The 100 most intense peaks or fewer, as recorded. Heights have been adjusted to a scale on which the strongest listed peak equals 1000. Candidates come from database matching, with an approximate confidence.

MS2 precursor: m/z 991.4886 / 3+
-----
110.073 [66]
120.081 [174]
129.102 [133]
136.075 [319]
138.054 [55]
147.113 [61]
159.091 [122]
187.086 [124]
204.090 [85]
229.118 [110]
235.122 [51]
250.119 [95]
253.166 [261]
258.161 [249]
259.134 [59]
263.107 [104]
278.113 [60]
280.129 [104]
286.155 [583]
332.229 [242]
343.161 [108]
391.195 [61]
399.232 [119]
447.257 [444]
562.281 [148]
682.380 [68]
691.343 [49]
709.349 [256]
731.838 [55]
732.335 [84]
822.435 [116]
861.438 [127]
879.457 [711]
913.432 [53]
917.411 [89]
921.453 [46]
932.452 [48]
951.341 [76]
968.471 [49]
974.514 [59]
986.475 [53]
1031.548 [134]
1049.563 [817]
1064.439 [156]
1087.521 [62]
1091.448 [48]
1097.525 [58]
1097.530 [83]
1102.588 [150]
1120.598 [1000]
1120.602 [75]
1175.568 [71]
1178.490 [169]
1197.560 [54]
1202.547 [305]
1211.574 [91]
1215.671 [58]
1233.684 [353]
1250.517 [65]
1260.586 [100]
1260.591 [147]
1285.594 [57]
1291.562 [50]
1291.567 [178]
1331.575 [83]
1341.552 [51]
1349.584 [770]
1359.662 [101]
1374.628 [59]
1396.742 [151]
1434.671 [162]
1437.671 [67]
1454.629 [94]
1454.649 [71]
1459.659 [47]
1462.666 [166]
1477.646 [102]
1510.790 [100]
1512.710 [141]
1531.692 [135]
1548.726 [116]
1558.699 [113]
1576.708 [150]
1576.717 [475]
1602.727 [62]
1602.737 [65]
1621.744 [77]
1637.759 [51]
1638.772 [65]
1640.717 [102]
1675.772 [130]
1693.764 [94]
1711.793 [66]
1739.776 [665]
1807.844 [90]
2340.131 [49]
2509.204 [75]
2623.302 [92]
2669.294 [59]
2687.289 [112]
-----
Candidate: VWLSFTHDTDM(ox)INYLAGIGLFDN(deam)GKK
Confidence: 80%
Marked peaks:
1120.60: y11+
1049.56: y10+
1349.58: b11+
879.46: y8+
1739.78: b14+
286.16: b2+
447.26: y4+
1233.68: y12+
136.08: imm. Y
1202.55: b10+
709.35: y6+
258.16: a2+
332.23: y3+
120.08: imm. F
1462.67: b12+
1434.67: a12+
1396.74: y13+
1102.59: y11-H2O+
1576.71: b13+
562.28: y5+
1512.71: b13-CH4SO+
1031.55: y10-H2O+
129.10: y1-H2O+
1675.77: b14-CH4SO+
861.44: y8-H2O+
159.09: imm. W
822.44: y7+
1558.70: b13-H2O+
2687.29: y24+
1510.79: y14+
250.12: internal-NY-CO
2623.30: y24-CH4SO+
732.34: b12++ iso1
1331.58: b11-H2O+
110.07: imm. H
1087.52: b9+
147.11: y1+
391.20: internal-INY
278.11: internal-NY
2669.29: y24-H2O+
1215.67: y12-H2O+
731.84: b12++
986.48: b8+
2340.13: y21+
691.34: y6-H2O+
968.47: b8-H2O+

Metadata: The enzyme used for digestion was trypsin.